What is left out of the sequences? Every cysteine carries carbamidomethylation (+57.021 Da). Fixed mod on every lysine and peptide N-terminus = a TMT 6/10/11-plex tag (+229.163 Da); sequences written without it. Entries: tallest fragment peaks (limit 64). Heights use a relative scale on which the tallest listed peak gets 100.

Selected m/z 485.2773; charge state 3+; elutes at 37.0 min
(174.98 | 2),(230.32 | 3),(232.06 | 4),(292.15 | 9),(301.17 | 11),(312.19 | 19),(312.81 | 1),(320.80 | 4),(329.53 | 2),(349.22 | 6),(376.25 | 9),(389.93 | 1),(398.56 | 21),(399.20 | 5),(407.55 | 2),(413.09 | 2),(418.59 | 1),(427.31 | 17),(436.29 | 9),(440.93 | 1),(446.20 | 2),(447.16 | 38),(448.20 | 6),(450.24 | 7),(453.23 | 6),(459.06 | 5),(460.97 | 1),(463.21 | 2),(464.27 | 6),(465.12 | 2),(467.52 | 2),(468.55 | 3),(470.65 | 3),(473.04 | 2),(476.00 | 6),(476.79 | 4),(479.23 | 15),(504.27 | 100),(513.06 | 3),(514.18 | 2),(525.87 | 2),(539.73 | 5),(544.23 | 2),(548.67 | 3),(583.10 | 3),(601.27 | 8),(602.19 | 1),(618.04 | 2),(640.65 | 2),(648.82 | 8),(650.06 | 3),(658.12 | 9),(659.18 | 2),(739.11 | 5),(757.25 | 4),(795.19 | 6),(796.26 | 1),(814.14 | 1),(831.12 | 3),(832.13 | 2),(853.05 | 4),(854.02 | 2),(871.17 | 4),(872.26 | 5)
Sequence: E[Dehydrated]AGGGGVGGPGAK
Confidence: tentative
Peak labels: {"y3 or b11(2+)": 504.27, "y2": 447.16, "b8(2+)": 398.56, "b9(2+)": 427.31, "precursor-18(3+)": 479.23, "y4(2+)": 301.17, "y5": 658.12, "y8(2+)": 436.29, "b5(2+) or y4-18(2+)": 292.15, "y1": 376.25, "y4": 601.27, "y2+i": 448.20, "b12(2+)": 539.73, "b5": 583.10, "y5+i": 659.18, "y4+i": 602.19}

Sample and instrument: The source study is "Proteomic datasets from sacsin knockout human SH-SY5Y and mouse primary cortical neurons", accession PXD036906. The specimen is from Mus musculus. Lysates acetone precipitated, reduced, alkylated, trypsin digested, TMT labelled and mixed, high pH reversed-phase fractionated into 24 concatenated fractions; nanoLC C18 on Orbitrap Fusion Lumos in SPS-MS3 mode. Cleavage enzyme: trypsin. Ions fragmented via CID. Fragment m/z values are accurate only to about 0.5.